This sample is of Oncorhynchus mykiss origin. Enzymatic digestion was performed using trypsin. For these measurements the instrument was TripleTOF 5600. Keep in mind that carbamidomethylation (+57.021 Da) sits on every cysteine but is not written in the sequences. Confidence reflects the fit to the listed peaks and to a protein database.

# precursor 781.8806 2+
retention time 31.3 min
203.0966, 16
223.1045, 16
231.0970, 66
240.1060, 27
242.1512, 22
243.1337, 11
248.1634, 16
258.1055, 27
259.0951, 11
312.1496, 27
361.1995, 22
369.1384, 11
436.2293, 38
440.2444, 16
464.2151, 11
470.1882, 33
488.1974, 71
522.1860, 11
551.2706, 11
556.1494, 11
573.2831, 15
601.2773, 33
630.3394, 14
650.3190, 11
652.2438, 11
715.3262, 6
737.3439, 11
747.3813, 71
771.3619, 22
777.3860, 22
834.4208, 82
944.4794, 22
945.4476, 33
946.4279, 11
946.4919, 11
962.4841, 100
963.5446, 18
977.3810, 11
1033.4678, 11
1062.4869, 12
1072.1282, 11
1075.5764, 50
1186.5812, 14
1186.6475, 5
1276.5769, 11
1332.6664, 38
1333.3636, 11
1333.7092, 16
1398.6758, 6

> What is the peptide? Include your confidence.
TEEQIQSPVDSTTK
Reliability: 99%
Other contenders: none found

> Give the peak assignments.
231.0970 b2+
242.1512 int QI
248.1634 y2+
259.0951 int EE
470.1882 b4-H2O+
488.1974 b4+
551.2706 y5+
601.2773 b5+
747.3813 y7+
834.4208 y8+
944.4794 y9-H2O+
945.4476 y9-NH3+
962.4841 y9+
1075.5764 y10+
1186.5812 y11-NH3+
1332.6664 y12+

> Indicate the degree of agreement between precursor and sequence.
Calc. m/z 781.8808, error -0.3 ppm.

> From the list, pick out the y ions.
y2, y5, y7, y8, y9, y10 and y12.